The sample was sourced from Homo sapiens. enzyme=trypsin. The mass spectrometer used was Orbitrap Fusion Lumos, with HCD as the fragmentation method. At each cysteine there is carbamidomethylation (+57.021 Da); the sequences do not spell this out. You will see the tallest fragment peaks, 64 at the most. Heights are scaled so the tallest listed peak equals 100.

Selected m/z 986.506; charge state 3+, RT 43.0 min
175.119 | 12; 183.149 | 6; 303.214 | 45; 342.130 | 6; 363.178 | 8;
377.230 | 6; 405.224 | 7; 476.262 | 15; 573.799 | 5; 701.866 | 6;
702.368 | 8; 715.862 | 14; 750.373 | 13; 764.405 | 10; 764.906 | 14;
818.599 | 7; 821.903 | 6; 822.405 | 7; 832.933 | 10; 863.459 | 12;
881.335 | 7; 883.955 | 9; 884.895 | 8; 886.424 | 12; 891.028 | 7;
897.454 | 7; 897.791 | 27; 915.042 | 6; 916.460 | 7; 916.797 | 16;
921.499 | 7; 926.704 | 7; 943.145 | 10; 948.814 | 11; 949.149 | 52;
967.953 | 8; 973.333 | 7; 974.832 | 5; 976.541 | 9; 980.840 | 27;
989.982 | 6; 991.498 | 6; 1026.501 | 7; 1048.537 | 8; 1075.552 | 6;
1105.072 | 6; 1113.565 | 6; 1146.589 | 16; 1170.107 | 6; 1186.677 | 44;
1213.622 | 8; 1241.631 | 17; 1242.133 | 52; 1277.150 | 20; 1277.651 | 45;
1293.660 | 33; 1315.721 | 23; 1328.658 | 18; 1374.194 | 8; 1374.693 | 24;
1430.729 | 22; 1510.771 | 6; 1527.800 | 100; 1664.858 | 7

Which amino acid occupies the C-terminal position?
Arginine (R).

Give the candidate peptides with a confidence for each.
LPGHAGSINEVAFHPDEPIIISASSDKR - 0.99

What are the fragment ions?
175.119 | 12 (y1); 183.149 | 6 (a2); 303.214 | 45 (y2); 342.130 | 6 (int(PDE)); 363.178 | 8 (int(PGHA));
377.230 | 6 (a4); 405.224 | 7 (b4); 476.262 | 15 (b5); 573.799 | 5 (b12++); 701.866 | 6 (unassigned);
702.368 | 8 (unassigned); 715.862 | 14 (b14++); 750.373 | 13 (y7); 764.405 | 10 (y14++); 764.906 | 14 (y14++ 13C);
818.599 | 7 (unassigned); 821.903 | 6 (b16++); 822.405 | 7 (b16++ 13C); 832.933 | 10 (y15++); 863.459 | 12 (y8);
881.335 | 7 (unassigned); 883.955 | 9 (unassigned); 884.895 | 8 (unassigned); 886.424 | 12 (b17++); 891.028 | 7 (unassigned);
897.454 | 7 (y16-H2O++); 897.791 | 27 (unassigned); 915.042 | 6 (unassigned); 916.460 | 7 (y26+++); 916.797 | 16 (y26+++ 13C);
921.499 | 7 (unassigned); 926.704 | 7 (unassigned); 943.145 | 10 (unassigned); 948.814 | 11 (y27+++); 949.149 | 52 (unassigned);
967.953 | 8 (unassigned); 973.333 | 7 (unassigned); 974.832 | 5 (unassigned); 976.541 | 9 (y9); 980.840 | 27 (prec-NH3+++);
989.982 | 6 (unassigned); 991.498 | 6 (b19++); 1026.501 | 7 (unassigned); 1048.537 | 8 (unassigned); 1075.552 | 6 (b11);
1105.072 | 6 (unassigned); 1113.565 | 6 (unassigned); 1146.589 | 16 (b12); 1170.107 | 6 (unassigned); 1186.677 | 44 (y11);
1213.622 | 8 (unassigned); 1241.631 | 17 (y23++); 1242.133 | 52 (unassigned); 1277.150 | 20 (y24++); 1277.651 | 45 (y24++ 13C);
1293.660 | 33 (b13); 1315.721 | 23 (y12); 1328.658 | 18 (unassigned); 1374.194 | 8 (y26++); 1374.693 | 24 (y26++ 13C);
1430.729 | 22 (b14); 1510.771 | 6 (unassigned); 1527.800 | 100 (unassigned); 1664.858 | 7 (y15)